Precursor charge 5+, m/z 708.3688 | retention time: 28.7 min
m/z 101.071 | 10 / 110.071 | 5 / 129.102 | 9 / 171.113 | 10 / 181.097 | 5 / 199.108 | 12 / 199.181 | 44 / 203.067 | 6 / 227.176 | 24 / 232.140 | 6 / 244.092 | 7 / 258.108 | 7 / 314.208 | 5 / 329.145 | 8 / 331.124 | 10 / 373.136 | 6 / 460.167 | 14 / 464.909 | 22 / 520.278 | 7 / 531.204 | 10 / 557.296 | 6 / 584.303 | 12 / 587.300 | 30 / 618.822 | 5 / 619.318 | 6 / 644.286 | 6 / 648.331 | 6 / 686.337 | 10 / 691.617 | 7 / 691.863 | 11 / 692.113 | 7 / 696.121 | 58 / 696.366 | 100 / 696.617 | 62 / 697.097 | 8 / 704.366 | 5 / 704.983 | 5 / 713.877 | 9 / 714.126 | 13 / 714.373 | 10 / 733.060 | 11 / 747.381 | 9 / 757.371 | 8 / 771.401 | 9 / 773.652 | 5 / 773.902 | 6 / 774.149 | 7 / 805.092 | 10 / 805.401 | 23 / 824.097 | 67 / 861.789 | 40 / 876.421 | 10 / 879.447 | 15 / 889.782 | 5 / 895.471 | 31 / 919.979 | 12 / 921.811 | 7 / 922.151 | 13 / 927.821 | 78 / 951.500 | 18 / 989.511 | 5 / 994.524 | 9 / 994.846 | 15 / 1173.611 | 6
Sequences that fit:
#1 LLSDQEAPTLGTDAYRLTVTPQGAHLASGGREGR, probability 99%
Modifications: none | Formula: C150H245N47O52 | Monoisotopic mass: 3536.7972 Da | Precursor mass error: +2.9 ppm | Matched intensity: 53% | Cleavages seen: 19 of 33 | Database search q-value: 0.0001 | Protein: beta-N-acetylhexosaminidase (Amuc_2019, B2UP58) | Protein positions: 58-91 | Species: Akkermansia muciniphila | Measured neutral mass: 3536.808 Da
Peak assignments: imm Q at 101.071, imm H at 110.071, int LG at 171.113, y3++ at 181.097, int PT at 199.108, a2 at 199.181, int SD at 203.067, b2 at 227.176, y2 at 232.140, int DQ at 244.092, int QE at 258.108, b3 at 314.208, int QEA at 329.145, int SDQ at 331.124, int DQE at 373.136, int SDQE at 460.167, y14+++ at 464.909, y10++ at 520.278, b5 at 557.296, y12++ at 584.303, y13++ at 648.331, b6 at 686.337, y21+++ at 733.060, y15++ at 747.381, b7 at 757.371, y22+++ at 771.401, y23+++ at 805.092, y24+++ at 824.097, y25+++ at 861.789, b25+++ at 879.447, y26+++ at 895.471, y27+++ at 927.821, y28+++ at 951.500, y29+++ at 994.524

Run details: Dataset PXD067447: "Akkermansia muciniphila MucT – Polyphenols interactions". organism=Akkermansia muciniphila ATCC BAA-835. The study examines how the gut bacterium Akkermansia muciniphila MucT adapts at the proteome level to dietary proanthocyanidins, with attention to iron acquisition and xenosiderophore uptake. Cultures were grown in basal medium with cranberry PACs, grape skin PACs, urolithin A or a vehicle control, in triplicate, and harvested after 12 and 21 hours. Enzyme: trypsin. Recorded with HCD fragmentation (instrument: Orbitrap Exploris 480).